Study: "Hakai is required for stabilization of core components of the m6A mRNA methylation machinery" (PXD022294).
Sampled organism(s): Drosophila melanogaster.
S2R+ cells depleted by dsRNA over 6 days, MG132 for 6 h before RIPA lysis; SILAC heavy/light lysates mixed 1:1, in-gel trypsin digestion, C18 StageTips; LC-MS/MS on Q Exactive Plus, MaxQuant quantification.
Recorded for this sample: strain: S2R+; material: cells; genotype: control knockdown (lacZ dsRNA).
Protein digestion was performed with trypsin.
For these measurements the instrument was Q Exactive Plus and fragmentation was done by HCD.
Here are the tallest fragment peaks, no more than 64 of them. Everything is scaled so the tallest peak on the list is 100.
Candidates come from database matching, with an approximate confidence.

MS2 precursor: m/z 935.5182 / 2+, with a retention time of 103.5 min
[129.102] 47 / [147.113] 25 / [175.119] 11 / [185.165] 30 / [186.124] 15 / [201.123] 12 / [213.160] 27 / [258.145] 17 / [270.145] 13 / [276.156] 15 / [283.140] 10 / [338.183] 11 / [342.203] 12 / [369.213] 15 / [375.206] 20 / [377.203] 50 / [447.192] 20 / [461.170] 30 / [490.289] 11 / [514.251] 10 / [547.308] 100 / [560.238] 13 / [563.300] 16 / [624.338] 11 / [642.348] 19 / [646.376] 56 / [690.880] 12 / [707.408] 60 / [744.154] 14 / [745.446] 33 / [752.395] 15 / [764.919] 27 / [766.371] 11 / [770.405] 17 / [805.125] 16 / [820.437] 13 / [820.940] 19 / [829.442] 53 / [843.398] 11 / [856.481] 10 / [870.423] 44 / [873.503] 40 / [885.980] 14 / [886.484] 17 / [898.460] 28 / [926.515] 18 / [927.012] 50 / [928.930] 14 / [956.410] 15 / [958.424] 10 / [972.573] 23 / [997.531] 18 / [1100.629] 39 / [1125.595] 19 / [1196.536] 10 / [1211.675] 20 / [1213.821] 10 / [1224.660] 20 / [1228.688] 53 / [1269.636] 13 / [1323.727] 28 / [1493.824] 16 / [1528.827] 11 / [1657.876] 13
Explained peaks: 147.113 [y1 +K] | 276.156 [y2 +E] | 377.203 [y3 +T] | 490.289 [y4 +L] | 547.308 [y5 +G] | 646.376 [y6 +V] | 745.446 [y7 +V] | 873.503 [y8 +Q] | 972.573 [y9 +V] | 1100.629 [y10 +Q] | 1228.688 [y11 +Q] | 707.408 [y13^2+ +GK] | 1528.827 [y14 +D] | 764.919 [y14^2+] | 1657.876 [y15 +E] | 829.442 [y15^2+] | 885.980 [y16^2+ +L] | 213.160 [b2 +VL] | 342.203 [b3 +E] | 514.251 [b5 +DG] | 642.348 [b6 +K] | 770.405 [b7 +Q] | 898.460 [b8 +Q] | 997.531 [b9 +V] | 1125.595 [b10 +Q] | 563.300 [b10^2+] | 1224.660 [b11 +V] | 1323.727 [b12 +V] | 690.880 [b13^2+ +G] | 1493.824 [b14 +L] | 129.102 [y1-H2O] | 258.145 [y2-H2O] | 856.481 [y8-NH3] | 1211.675 [y11-NH3] | 820.437 [y15-H2O^2+] | 624.338 [b6-H2O] | 752.395 [b7-H2O] | 185.165 [a2] | 926.515 [p-H2O^2+] | 927.012 [p-NH3^2+] | 186.124 [internal GK] | 820.940 [y15-H2O^2+ isotope] | 886.484 [y16^2+ isotope]
Suggested sequence: VLEDGKQQVQVVGLTEK [0.99]
Modifications: none; Chemical formula: C81H140N22O28; Theoretical neutral mass: 1869.0207 Da; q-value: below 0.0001; Order not shown by the fragments: none